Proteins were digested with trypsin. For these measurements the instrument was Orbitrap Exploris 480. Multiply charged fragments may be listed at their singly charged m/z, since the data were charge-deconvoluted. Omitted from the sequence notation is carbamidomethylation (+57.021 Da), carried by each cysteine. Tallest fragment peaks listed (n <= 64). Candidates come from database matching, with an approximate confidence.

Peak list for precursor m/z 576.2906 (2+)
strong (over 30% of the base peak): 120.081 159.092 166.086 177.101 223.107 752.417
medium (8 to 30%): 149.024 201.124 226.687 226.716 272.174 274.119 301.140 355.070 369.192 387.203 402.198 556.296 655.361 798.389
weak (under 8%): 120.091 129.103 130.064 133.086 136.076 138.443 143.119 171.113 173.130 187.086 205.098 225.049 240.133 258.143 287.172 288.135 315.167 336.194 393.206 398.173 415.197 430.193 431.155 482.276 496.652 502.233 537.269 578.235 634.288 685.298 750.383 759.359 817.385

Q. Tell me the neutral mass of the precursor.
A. 1150.567 Da, where the mass equals 2 times (m/z − 1.00728).

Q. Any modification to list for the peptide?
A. Negative.

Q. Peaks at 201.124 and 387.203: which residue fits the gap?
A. Observed 186.079, residue mass 186.079, matched to tryptophan (W).

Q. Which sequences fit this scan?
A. LSWLDGSGLGF
Estimated confidence: 99%

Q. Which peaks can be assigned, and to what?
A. F immonium 120.081 | int. GL-CO 143.119 | W immonium 159.092 | y1 166.086 | int. GL 171.113 | a2 173.130 | b2 201.124 | y2-H2O 205.098 | y2 223.107 | int. SGL-H2O 240.133 | int. SGL 258.143 | int. SW 274.119 | int. GSGL 315.167 | y3 336.194 | b3-H2O 369.192 | b3 387.203 | y4 393.206 | int. WLD 415.197 | b4-H2O 482.276 | int. SWLD 502.233 | y6 537.269 | y7-H2O 634.288 | b7 759.359 | b8-H2O 798.389

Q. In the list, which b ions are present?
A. b2, b3 and b7.

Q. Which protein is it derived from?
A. Methylosome subunit pICln (CLNS1A, P54105), residues 44 to 54.

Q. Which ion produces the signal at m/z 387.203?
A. The ion b3 accounts for m/z 387.203: the first 3 residues (LSW), charge 1+.

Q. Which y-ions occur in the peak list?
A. y1, y2, y3, y4 and y6.